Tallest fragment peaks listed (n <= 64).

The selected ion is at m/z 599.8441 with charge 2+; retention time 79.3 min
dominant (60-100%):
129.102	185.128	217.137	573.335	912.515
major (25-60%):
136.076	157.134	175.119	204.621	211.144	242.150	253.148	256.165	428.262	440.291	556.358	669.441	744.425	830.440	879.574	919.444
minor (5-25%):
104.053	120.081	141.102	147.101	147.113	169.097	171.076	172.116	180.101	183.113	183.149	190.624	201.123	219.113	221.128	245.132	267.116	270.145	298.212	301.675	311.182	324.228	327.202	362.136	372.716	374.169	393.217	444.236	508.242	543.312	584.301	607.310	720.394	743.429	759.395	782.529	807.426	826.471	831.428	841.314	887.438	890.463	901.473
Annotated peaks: {"y1 +R": 175.119, "y5": 573.335, "y7 +AD": 759.395, "y8 +A": 830.440, "y9 +A": 901.473, "b2 +LA": 185.128, "b3 +L": 298.212, "b5 +AA": 440.291, "a2": 157.134, "internal ALA": 256.165, "internal ALAA": 327.202}
ID: LALAAADPSLTR, 0.99
Monoisotopic mass: 1197.6717 Da
Precursor error: +1.6 ppm
Share of listed intensity explained: 25%
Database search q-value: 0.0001
Organism: Chlamydomonas reinhardtii

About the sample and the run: Species: Chlamydomonas reinhardtii. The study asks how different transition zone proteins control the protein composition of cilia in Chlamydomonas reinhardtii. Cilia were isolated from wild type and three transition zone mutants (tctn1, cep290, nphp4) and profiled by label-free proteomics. Recorded for this sample: strain: 21gr (CC-1690, mt+); genotype: wild type; material: cilia. Cleavage enzyme: trypsin. Fragment spectra were generated by HCD and measured on Q Exactive HF.